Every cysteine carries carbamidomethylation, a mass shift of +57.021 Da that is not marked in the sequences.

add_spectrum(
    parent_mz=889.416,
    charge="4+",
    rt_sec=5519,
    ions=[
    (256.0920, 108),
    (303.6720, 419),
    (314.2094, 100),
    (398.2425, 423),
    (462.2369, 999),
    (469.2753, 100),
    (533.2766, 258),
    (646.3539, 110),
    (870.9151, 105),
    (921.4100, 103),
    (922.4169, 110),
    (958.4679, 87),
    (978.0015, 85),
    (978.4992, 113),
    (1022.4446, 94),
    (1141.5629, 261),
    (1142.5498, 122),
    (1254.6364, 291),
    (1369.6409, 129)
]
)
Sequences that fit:
  TIVFNTNHDVLDGTETVISGASCTTN[+0.9840]CLAPM[+15.9949]AK, probability 0.80
Marked peaks:
  462.2369 y4
  533.2766 y5
  646.3539 y6
  921.4100 y8
  1022.4446 y9
  922.4169 y26^3+
  314.2094 b3
  1141.5629 b10
  1254.6364 b11
  469.2753 y5-CH4SO
  958.4679 y9-CH4SO
  870.9151 b16-NH3^2+

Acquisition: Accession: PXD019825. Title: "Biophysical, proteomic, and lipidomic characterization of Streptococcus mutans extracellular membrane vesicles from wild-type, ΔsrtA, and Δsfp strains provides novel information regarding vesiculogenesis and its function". In terms of species, the sample is from Streptococcus mutans serotype C. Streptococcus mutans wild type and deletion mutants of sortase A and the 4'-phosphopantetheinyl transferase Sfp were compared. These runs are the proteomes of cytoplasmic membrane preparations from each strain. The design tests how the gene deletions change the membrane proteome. Sample conditions: material: cytoplasmic membrane; medium: Terleckyj defined medium; genotype: wild type. Proteins were subjected to digestion with trypsin. Instrument: Q Exactive HF.